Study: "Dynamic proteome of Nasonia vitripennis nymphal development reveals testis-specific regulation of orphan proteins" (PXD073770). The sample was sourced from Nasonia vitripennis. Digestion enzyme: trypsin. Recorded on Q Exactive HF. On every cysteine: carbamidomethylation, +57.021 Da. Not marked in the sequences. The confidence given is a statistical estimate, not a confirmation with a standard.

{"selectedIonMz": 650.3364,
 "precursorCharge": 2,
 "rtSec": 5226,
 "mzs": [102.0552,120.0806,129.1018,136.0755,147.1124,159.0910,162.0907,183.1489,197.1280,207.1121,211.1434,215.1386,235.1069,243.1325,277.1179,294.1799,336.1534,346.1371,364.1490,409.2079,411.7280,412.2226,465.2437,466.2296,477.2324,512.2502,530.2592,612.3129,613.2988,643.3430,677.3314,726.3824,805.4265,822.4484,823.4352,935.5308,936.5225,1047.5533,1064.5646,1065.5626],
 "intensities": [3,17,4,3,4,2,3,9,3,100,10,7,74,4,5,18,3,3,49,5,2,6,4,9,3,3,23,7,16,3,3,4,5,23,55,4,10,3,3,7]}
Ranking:
1. SFELPIFGN(deam)FK (near certain, 99%)
Modifications: deamidation on N9
Formula: C64H90N12O17
Precursor error: +2.7 ppm
Backbone bonds with an ion: 9 of 10
Peak annotations: 147.1124 y1, 294.1799 y2, 409.2079 y3, 466.2296 y4, 613.2988 y5, 726.3824 y6, 823.4352 y7, 412.2226 y7²⁺, 936.5225 y8, 1065.5626 y9, 235.1069 b2, 364.1490 b3, 477.2324 b4, 129.1018 y1-H2O, 1047.5533 y9-H2O, 346.1371 b3-H2O, 207.1121 a2, 336.1534 a3, 183.1489 int LP-CO, 211.1434 int LP, 215.1386 int EL-CO, 243.1325 int EL, 277.1179 int FE, 530.2592 int PIFGN(deam), 677.3314 int PIFGN(deam)F, 102.0552 imm E, 120.0806 imm F